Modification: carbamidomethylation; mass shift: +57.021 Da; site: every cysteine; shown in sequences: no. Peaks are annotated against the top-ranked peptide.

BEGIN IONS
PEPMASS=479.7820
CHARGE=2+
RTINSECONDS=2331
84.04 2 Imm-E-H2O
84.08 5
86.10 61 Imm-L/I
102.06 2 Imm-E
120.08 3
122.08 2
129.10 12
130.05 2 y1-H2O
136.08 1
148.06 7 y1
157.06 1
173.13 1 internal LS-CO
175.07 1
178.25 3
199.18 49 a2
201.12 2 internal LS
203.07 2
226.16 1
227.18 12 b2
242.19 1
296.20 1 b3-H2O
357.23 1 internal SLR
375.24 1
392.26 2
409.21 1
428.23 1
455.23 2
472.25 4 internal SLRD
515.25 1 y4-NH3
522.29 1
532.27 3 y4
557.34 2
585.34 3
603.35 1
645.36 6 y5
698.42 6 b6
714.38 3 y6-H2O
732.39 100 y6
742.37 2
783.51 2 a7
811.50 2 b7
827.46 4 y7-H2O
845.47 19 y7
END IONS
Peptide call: LLSLRDIE, very strong, 99%
Modified residues: none; Formula: C42H75N11O14; Calculated mass: 957.5495 Da; Protein: Protein SDA1 homolog (SDAD1, Q9NVU7); Location: 593-600; Organism: Homo sapiens; Observed mass: 957.549 Da; Order not shown by the fragments: R5-D6

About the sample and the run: The sample is from Homo sapiens. Sample conditions: material: cell lysate affinity pull-down; extract: anti-HA pull-down. Digestion: Glu-C. Note that the data were acquired on Orbitrap Fusion Lumos with HCD fragmentation.